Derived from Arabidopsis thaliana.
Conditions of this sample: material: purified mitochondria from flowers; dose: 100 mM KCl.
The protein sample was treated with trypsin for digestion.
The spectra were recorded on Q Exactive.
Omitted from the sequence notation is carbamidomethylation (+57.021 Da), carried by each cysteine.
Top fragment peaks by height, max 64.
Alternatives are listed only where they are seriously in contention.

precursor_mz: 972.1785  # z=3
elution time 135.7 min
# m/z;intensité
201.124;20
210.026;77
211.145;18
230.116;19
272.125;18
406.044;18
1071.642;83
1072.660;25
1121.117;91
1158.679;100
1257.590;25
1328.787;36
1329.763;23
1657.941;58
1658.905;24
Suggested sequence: VGDSESVGGDGLAISELGISPEIVKALSSK 0.60
Fragment assignments: 201.124 IS internal; 272.125 b3; 1071.642 y10; 1121.117 y23 2+; 1158.679 y11; 1257.590 b14; 1328.787 y13; 1657.941 y16